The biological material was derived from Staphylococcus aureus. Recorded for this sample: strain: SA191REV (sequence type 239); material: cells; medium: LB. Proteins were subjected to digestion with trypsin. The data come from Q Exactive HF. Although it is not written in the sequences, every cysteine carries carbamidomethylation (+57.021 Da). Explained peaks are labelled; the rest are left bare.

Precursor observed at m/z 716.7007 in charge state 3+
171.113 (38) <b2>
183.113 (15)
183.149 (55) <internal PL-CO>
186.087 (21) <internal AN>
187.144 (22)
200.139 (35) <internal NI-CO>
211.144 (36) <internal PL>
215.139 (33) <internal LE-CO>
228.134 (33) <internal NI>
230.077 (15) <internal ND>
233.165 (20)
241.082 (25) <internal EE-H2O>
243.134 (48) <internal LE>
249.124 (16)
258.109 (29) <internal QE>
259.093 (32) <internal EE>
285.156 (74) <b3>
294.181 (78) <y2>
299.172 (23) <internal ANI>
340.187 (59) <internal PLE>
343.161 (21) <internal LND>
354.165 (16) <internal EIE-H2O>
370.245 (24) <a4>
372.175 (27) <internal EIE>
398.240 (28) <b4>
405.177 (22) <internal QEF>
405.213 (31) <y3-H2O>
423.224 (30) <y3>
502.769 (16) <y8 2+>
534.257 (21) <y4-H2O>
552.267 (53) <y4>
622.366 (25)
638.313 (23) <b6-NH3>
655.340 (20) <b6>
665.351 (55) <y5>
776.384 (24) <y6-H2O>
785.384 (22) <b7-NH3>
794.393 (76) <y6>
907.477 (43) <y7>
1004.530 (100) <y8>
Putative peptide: VANIQEFLNDPLEIEEFK, confident
Modified residues: none
Formula: C98H150N22O32
Calculated monoisotopic mass: 2147.0787 Da
Mass error: +0.8 ppm
Matched intensity: 93%
Protein: Lipoate--protein ligase 1 (SAV1028, A0A0H3JR16)
Residues whose order the peaks leave open: V1-A2, Q5-E6, F7-D10, F17-K18